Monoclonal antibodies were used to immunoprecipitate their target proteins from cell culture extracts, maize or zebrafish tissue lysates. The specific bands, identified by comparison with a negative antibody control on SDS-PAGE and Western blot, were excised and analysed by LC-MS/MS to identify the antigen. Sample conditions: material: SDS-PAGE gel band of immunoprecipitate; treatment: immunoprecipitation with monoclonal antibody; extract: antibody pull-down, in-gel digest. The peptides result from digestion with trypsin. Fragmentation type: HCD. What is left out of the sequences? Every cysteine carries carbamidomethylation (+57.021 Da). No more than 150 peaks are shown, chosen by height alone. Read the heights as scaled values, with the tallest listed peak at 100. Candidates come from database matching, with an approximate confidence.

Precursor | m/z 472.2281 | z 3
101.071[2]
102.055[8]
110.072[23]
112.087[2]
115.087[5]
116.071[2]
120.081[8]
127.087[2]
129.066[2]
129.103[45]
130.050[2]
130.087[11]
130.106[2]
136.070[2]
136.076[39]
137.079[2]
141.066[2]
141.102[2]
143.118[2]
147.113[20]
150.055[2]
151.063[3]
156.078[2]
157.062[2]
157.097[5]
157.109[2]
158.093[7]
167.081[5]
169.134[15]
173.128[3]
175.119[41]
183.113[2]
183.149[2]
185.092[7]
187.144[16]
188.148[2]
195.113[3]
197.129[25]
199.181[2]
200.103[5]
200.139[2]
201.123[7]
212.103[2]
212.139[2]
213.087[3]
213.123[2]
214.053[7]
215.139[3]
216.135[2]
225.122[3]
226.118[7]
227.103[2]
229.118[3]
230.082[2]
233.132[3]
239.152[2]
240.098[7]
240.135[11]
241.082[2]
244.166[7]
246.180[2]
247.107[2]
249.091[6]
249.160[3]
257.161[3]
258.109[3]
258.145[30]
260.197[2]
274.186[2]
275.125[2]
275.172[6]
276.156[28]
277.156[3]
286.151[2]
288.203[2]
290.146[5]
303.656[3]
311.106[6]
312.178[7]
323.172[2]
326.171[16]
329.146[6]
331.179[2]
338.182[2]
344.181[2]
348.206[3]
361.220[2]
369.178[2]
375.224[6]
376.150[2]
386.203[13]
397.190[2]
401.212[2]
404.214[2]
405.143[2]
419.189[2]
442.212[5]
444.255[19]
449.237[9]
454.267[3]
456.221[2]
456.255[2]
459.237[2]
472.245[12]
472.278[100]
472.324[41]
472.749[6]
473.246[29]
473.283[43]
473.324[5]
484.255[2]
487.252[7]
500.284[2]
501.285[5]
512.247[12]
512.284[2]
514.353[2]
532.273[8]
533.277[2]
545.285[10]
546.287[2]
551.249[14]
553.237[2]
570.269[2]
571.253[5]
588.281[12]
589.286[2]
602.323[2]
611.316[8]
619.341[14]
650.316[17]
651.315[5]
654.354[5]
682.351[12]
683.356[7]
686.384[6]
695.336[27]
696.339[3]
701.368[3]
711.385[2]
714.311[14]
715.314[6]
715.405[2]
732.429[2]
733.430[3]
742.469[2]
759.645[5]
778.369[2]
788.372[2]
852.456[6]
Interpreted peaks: 147.11 = y1 +K | 275.17 = y2 +Q | 404.21 = y3 +E | 551.25 = y4 +M(+15.99) | 714.31 = y5 +Y | 331.18 = b3 +KMA | 459.24 = b4 +Q | 588.28 = b5 +E | 701.37 = b6 +L | 129.10 = y1-H2O | 130.09 = y1-NH3 | 257.16 = y2-H2O | 258.15 = y2-NH3 | 386.20 = y3-H2O | 487.25 = y4-CH4SO | 650.32 = y5-CH4SO | 442.21 = b4-NH3 | 570.27 = b5-H2O | 571.25 = b5-NH3 | 329.15 = AQE internal | 405.14 = M(+15.99)EQ internal | 101.07 = imm. Q | 102.06 = imm. E | 136.08 = imm. Y | 130.11 = y1-H2O isotope | 137.08 = imm. Y isotope | 589.29 = b5 isotope | 651.32 = y5-CH4SO isotope | 715.31 = y5 isotope
Peptide matches:
#1 KMAQELYM(+15.99)EQK | 0.99
Molecular formula: C60H99N15O20S2 | Calculated monoisotopic mass: 1413.6632 Da | Matched intensity: 26% | Bond coverage: 8 of 10 | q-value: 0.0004 | From protein: Eukaryotic translation initiation factor 3 subunit B (EIF3B, P55884) | Location: 762-772 | Species: Homo sapiens | Observed mass: 1413.662 Da | Residues whose order the peaks leave open: K1-A3